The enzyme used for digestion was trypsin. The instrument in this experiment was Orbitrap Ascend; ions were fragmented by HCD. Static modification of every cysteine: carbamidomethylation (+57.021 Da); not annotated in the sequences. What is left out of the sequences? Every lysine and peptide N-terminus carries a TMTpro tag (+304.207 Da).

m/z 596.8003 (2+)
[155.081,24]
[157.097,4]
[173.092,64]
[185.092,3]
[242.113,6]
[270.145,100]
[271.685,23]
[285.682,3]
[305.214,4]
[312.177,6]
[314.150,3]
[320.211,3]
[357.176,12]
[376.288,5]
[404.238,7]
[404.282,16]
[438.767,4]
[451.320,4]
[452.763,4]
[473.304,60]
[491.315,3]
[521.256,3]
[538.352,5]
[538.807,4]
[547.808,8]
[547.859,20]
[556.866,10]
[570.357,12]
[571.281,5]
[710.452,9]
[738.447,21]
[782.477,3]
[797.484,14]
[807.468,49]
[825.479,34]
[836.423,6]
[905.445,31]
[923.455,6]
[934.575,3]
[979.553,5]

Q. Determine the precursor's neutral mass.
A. The expression (m/z − 1.00728) × 2 evaluates to 1191.586 Da.

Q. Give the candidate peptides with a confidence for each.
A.
1) VS(+79.97)PPASPGP - 99%

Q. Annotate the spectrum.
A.
y2: 173.092
y3: 270.145
y4: 357.176
b1: 404.282
b2: 571.281
b5: 836.423
b6: 923.455
y2-H2O: 155.081
b2-H3PO4: 473.304
b3-H3PO4: 570.357
b5-H3PO4: 738.447
b6-H3PO4: 825.479
b6-H2O: 905.445
b8-H3PO4: 979.553
a1: 376.288
parent-H3PO4 2+: 547.808
SP-CO internal: 157.097
SP internal: 185.092
SPG internal: 242.113
tag ion: 305.214

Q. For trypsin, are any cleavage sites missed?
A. No missed sites.